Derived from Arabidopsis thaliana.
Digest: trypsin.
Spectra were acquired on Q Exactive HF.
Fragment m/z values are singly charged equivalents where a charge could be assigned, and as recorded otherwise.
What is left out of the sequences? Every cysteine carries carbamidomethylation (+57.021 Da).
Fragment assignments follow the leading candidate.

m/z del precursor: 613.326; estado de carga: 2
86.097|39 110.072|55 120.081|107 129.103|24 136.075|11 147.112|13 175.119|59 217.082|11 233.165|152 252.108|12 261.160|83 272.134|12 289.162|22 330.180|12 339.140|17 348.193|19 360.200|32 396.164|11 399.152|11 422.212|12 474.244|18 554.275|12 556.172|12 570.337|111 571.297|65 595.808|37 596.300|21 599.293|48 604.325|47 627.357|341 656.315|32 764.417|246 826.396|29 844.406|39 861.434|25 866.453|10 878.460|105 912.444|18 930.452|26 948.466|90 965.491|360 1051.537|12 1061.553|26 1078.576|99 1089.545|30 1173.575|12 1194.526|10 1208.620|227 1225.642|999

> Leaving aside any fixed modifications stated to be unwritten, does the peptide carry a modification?
None.

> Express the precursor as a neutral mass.
It is 1224.637 Da, since (m/z − 1.00728) × 2 gives that value.

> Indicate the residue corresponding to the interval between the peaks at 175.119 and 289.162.
For a gap of 114.043, the match is asparagine (N), with residue mass 114.043.

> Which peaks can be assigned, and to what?
y1 (175.119); y2 (289.162); y3 (360.200); y5 (570.337); y6 (627.357); y7 (764.417); y8 (878.460); y9 (965.491); y10 (1078.576); b2 (261.160); b3 (348.193); b5 (599.293); b6 (656.315); b8 (866.453); b10 (1051.537); y2-17 (272.134); y8-17 (861.434); y9-17 (948.466); y9-18^2 (474.244); y10-17 (1061.553); b3-18 (330.180); a2 (233.165); a5 (571.297); parent-18^2 (604.325); parent (1225.642); int. NH (252.108); int. SNH (339.140); int. SNHG (396.164); immonium L/I (86.097); immonium H (110.072); immonium F (120.081)

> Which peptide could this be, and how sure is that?
1. FLSNHGPLANR - 99%